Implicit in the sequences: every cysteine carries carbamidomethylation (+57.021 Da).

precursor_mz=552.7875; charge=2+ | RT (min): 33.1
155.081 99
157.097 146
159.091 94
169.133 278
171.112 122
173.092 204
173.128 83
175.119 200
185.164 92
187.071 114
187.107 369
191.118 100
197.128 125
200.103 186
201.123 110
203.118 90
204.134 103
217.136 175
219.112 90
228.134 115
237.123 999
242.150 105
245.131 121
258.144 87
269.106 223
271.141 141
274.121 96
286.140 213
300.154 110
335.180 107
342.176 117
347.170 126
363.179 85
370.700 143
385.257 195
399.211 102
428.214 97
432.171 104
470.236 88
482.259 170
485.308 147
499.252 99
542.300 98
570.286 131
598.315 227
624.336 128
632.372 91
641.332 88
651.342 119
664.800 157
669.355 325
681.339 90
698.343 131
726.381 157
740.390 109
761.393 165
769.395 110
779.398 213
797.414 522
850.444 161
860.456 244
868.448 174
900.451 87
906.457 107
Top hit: VGELGAAAAGAFA
Match probability: 99%
Mods: none; Formula: C49H77N13O16; Calculated monoisotopic mass: 1103.5611 Da; Error: -0.6 ppm; Backbone bonds with an ion: 7 of 12; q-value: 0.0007; Specificity: one end was not made by the enzyme; Order not shown by the fragments: V1-G2, L4-A7, F12-A13
Annotated peaks:
mz,ion
237.123,y2
797.414,b10
669.355,b8
598.315,b7
286.140,b3
779.398,b10-H2O
200.103,int GAA
868.448,b11
850.444,b11-H2O
157.097,b2
271.141,int GAAA
347.170,y4-H2O
651.342,b8-H2O
300.154,int GEL
740.390,b9
242.150,int LGA
219.112,y2-H2O
258.144,a3

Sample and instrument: The sample was obtained from Nicotiana benthamiana. Recorded for this sample: material: leaf; treatment: AZD-8055 (TOR inhibitor); dose: 10 µM. Digest: trypsin. Mass spectrometer: Q Exactive. Fragmentation method: HCD.